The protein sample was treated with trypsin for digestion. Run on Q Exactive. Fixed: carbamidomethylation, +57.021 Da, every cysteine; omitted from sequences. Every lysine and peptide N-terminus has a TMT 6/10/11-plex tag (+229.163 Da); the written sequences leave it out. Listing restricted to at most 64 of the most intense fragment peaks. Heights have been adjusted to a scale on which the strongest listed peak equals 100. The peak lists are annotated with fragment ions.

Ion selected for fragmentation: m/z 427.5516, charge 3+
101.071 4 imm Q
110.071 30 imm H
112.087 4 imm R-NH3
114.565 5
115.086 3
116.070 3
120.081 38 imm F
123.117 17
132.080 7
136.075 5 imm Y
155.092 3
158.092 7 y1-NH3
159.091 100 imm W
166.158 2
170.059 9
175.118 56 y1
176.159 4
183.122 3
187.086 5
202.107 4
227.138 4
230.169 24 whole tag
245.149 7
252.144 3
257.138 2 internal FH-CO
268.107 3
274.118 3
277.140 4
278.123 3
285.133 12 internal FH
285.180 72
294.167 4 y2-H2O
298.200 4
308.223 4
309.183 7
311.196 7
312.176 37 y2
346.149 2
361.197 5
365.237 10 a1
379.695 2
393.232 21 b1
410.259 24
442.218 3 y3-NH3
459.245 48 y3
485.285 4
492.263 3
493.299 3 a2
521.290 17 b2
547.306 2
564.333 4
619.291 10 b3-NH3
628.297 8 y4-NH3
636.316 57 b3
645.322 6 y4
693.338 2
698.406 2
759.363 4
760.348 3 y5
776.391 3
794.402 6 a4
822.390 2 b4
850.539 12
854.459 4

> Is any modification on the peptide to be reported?
No modification to report.

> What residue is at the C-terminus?
Residue: arginine (R).

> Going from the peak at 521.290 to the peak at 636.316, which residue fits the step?
The two peaks differ by 115.026; this matches aspartate (D), residue mass 115.027.

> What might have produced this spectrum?
YQDWFHR - 99%